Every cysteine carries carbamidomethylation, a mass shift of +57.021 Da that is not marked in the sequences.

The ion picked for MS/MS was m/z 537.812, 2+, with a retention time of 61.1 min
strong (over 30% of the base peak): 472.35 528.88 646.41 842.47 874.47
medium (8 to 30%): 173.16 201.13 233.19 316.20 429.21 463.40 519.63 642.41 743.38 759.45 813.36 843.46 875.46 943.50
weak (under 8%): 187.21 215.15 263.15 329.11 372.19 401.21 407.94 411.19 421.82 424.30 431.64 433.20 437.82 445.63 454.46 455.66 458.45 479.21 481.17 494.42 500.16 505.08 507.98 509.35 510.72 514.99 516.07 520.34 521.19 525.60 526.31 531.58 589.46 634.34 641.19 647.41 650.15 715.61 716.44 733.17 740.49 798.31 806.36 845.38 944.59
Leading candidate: TVDLGRTVTI, secure
Mods: none | Molecular formula: C46H83N13O16 | Monoisotopic mass: 1073.6081 Da | Share of listed intensity explained: 73% | Bond coverage: 8 of 9 | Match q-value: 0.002 | Source protein: Polymeric immunoglobulin receptor (PIGR, P01833) | Measured neutral mass: 1073.609 Da | Specificity: one end was not made by the enzyme
Labelled peaks: 173.16 = a2, 201.13 = b2, 215.15 = y2-H2O, 233.19 = y2, 316.20 = b3, 401.21 = a4, 411.19 = b4-H2O, 429.21 = b4, 433.20 = y4, 463.40 = b9-H2O++, 472.35 = b9++, 528.88 = precursor-H2O++, 589.46 = y5, 642.41 = b6, 646.41 = y6, 647.41 = y6 M+1, 743.38 = b7, 759.45 = y7, 842.47 = b8, 843.46 = b8 M+1, 874.47 = y8, 875.46 = y8 M+1, 943.50 = b9, 944.59 = b9 M+1

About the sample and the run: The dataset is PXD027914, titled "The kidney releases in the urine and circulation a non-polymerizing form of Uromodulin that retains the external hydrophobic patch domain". The biological source of the sample is Homo sapiens. The sample: method: Orbitrap Fusion Lumos, chymotrypsin digest, CID. The peptides come from proteins digested with chymotrypsin. Ions fragmented via CID. Fragment tolerance: 0.5 m/z.